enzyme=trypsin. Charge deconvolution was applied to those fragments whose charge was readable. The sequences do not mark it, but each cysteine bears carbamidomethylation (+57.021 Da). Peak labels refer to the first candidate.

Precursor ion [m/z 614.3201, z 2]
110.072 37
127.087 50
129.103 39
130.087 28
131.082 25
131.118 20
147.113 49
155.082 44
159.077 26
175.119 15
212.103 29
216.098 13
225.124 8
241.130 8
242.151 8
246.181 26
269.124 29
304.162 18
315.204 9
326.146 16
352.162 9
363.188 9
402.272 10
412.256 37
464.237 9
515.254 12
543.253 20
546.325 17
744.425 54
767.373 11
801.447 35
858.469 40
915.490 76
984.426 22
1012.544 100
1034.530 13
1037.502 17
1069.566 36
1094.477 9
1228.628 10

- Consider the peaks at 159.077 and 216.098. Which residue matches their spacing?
  The residue matching the gap of 57.021 is glycine (G), residue mass 57.021.

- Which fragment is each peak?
  m/z 147.113: y1+
m/z 246.181: y2+
m/z 402.272: y4+
m/z 546.325: y6+
m/z 744.425: y8+
m/z 801.447: y9+
m/z 858.469: y10+
m/z 915.490: y11+
m/z 1012.544: y12+
m/z 1069.566: y13+
m/z 159.077: b2+
m/z 216.098: b3+
m/z 129.103: y1-H2O+
m/z 130.087: y1-NH3+
m/z 352.162: b5-H2O+
m/z 131.082: a2+
m/z 127.087: internal GP-CO
m/z 155.082: internal GP
m/z 212.103: internal GPG
m/z 269.124: internal GPGG

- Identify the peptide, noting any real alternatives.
  SAGPGGGPTGSGVVK
Estimated confidence: 99%
Other candidates: none